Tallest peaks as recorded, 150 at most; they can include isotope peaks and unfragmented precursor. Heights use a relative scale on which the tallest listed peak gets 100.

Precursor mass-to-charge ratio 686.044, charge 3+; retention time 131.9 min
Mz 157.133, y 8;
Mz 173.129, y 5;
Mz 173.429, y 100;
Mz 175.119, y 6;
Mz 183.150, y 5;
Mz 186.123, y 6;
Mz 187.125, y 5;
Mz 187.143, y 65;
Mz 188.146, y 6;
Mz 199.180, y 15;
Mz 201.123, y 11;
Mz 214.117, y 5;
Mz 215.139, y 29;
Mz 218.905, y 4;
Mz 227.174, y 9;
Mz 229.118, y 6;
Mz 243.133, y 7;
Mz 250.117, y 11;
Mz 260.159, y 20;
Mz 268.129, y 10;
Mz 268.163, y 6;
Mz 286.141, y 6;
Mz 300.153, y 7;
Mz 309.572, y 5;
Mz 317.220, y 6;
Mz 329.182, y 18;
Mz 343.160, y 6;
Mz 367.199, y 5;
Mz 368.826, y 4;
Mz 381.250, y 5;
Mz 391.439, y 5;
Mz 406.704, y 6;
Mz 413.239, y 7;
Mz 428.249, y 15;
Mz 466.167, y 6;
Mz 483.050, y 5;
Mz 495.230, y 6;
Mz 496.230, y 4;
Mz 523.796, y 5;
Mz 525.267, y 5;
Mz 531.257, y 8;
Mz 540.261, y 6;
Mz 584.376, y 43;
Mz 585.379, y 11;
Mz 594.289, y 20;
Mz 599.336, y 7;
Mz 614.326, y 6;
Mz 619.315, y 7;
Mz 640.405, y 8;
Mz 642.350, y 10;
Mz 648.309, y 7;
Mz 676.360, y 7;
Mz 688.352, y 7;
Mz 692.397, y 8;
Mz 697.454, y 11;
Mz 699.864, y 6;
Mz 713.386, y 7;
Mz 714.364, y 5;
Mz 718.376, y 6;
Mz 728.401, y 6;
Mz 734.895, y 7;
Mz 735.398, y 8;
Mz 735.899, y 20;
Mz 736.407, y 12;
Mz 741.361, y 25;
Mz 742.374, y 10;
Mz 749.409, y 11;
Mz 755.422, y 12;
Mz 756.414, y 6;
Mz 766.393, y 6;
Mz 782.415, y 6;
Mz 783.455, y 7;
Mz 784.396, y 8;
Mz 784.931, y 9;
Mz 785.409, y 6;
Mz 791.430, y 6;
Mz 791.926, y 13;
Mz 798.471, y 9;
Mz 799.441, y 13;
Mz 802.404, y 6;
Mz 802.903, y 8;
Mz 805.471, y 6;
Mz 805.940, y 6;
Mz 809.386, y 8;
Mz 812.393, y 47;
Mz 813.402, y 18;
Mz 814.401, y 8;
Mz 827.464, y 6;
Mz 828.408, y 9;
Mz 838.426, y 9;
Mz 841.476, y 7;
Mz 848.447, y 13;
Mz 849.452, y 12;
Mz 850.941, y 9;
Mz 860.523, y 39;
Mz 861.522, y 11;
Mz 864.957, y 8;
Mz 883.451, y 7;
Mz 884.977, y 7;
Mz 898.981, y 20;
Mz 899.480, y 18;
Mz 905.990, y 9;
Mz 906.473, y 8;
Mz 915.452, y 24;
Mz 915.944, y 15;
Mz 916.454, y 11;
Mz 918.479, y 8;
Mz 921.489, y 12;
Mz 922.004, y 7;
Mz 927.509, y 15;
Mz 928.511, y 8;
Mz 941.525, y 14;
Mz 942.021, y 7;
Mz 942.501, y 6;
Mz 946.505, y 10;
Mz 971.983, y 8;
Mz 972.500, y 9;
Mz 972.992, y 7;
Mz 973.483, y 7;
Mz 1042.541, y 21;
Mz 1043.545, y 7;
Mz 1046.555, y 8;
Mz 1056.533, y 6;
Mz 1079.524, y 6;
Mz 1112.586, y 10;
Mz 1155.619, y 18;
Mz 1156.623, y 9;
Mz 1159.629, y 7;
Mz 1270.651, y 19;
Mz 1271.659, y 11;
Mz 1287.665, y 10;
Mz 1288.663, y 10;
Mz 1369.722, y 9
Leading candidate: TLNVEKLEDIDKVVEALQ
Conf.: almost certain
Formula: C90H154N22O32
Bonds covered: 10 of 17
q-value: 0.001
Neutral mass: 2055.110 Da
Interpreted peaks: 260.16 y2+, 921.49 y16++, 215.14 b2+, 329.18 b3+, 428.25 b4+, 798.47 b7+, 927.51 b8+, 1042.54 b9+, 1155.62 b10+, 1270.65 b11+, 749.41 b13++, 898.98 b16++, 243.13 y2-NH3+, 1112.59 y10-NH3+, 805.94 y14-H2O++, 540.26 b5-NH3+, 946.51 b17-H2O++, 187.14 a2+, 300.15 VEA internal, 343.16 NVE internal, 413.24 VEAL internal, 188.15 a2+ isotope, 899.48 b16++ isotope, 928.51 b8+ isotope, 1043.55 b9+ isotope, 1156.62 b10+ isotope, 1271.66 b11+ isotope

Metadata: Experimental condition: material: cell lysate; treatment: vehicle (DMSO); time: 4 h. The peptides result from digestion with trypsin. Spectrometer: Orbitrap Fusion.